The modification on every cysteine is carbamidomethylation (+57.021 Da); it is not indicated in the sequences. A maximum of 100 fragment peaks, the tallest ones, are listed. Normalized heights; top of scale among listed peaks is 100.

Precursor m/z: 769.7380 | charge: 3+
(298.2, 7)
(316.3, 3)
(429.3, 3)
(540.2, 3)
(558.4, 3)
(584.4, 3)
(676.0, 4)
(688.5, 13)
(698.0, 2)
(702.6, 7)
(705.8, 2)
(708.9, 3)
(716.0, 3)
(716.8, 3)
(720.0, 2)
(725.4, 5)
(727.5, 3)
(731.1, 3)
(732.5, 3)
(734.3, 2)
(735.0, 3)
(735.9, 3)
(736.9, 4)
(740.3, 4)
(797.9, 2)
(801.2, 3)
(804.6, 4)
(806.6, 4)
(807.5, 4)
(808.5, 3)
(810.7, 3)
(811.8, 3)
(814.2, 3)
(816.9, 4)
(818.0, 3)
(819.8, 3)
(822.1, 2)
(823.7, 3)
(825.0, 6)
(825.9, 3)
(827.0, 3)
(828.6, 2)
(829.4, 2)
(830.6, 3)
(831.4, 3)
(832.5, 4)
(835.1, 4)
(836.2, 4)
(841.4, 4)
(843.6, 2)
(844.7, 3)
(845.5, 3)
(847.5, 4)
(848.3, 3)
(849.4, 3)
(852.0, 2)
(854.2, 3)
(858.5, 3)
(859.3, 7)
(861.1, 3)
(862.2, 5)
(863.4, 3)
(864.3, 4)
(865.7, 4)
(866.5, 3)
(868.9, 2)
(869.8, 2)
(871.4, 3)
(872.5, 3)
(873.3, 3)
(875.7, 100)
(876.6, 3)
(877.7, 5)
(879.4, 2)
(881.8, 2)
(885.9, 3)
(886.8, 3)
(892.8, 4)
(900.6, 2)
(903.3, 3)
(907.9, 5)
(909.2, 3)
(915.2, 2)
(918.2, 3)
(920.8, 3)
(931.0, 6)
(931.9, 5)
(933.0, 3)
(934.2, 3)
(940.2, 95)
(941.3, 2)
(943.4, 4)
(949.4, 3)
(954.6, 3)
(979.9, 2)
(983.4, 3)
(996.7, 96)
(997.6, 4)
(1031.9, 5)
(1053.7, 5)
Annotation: 875.7 y15++, 940.2 y16++, 429.3 b4, 996.7 y17++ or y8
Sequence: DSIIEPISFIVPRRSESFQS
Certainty: 90%
Alternative assignments: -
PTMs: none | Molecular formula: C103H163N27O33 | Share of listed intensity explained: 47% | Organism: Schizosaccharomyces pombe | Observed mass: 2306.192 Da | Order not fixed by the main ion series: D1-I4, P6-S20

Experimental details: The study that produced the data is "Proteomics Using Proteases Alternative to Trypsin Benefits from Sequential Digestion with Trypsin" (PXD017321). The sample derives from Schizosaccharomyces pombe OY26. Sample details: strain: oy26; material: whole cell lysate; extract: in-gel digest with AspN. The proteins had been digested by Asp-N. Precursors were fragmented using CID; instrument: LTQ Orbitrap Elite. The fragment scans are low resolution (about ±0.5 m/z).